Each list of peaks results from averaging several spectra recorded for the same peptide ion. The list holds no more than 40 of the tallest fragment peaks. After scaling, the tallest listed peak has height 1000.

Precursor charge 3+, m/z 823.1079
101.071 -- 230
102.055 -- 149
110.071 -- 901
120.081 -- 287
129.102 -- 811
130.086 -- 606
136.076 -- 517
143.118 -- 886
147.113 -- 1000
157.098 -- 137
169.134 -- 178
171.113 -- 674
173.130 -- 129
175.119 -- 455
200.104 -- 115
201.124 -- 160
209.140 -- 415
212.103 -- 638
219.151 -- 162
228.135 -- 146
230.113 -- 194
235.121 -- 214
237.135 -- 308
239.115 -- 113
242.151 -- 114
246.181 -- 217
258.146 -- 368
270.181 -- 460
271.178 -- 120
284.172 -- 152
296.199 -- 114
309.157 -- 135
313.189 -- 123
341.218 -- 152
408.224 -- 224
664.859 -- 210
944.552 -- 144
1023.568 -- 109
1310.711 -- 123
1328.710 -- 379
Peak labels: 147.113: y1 +K, 284.172: y2 +H, 1023.568: y9, 1328.710: y12 +PHA, 664.859: y12^2, 171.113: b2 +GL, 270.181: b3 +V, 341.218: b4 +A, 129.102: y1-H2O, 130.086: y1-NH3, 143.118: a2, 157.098: int. GV, 173.130: int. VT-CO, 200.104: int. AAG, 201.124: int. VT, 209.140: int. HV-CO, 228.135: int. AGV, 235.121: int. PH, 237.135: int. HV, 239.115: int. TH, 242.151: int. VAA, 110.071: Imm-H, 136.076: Imm-Y
ID: GLVAAGVYPN[+0.9840]PVPHAHVVTTTTHK (probable, 90%)
Mods: deamidation on N10
Theoretical neutral mass: 2466.3019 Da
Taxon: Escherichia coli
Order not fixed by the main ion series: G1-L2, A5-V12, P13-A15, H16-T22

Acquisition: The sample under study is from Escherichia coli. Ion dissociation was performed by HCD.